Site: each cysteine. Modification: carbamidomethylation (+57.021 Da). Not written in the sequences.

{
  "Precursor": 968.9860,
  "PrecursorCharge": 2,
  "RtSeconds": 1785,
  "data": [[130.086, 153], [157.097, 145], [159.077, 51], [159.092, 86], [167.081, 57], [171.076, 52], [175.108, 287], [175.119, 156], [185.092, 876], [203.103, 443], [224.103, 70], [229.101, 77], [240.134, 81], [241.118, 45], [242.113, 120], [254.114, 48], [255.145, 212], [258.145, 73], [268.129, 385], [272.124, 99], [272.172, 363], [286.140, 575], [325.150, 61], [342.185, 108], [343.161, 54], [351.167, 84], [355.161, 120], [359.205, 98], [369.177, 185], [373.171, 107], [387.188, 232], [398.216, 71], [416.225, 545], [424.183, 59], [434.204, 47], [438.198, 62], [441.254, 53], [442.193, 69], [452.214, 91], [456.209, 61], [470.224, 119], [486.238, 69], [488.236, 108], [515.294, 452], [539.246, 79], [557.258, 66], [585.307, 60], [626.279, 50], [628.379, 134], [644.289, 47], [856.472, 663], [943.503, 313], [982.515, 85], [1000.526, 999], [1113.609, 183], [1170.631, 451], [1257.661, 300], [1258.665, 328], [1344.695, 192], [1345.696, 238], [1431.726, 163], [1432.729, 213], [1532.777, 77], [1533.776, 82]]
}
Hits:
- TTTTTSSSGLGSPMIVGSPR: 0.99
PTMs: none
Monoisotopic mass: 1935.9572 Da
Bonds covered: 16 of 19
Observed mass: 1935.957 Da
Residues the ladder does not order: P13-M14
Peak labels: {"157.10": "VG internal", "175.11": "a2", "175.12": "y1", "185.09": "b2-H2O", "203.10": "b2", "224.10": "GSP-H2O internal", "229.10": "PM internal", "240.13": "SGL-H2O internal", "242.11": "GSP internal", "255.15": "y2-NH3", "258.15": "SGL internal", "272.17": "y2", "286.14": "b3-H2O", "342.19": "PMI internal", "359.21": "y3", "387.19": "b4-H2O", "398.22": "y4-H2O", "416.23": "y4", "441.25": "PMIV internal", "488.24": "b5-H2O", "515.29": "y5", "585.31": "PMIVGS internal", "628.38": "y6", "856.47": "y8", "943.50": "y9", "982.52": "y10-H2O", "1000.53": "y10", "1113.61": "y11", "1170.63": "y12", "1257.66": "y13", "1258.67": "y13 M+1", "1344.70": "y14", "1345.70": "y14 M+1", "1431.73": "y15", "1432.73": "y15 M+1", "1532.78": "y16", "1533.78": "y16 M+1"}

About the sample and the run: The sample comes from Homo sapiens. Sample details: clinical group: histologically normal; time: adult; material: monocytes; extract: basic reversed-phase peptide fractionation; method: basic reversed-phase fractionation, LTQ Orbitrap Velos; fraction: 11. The method of fragmentation was HCD.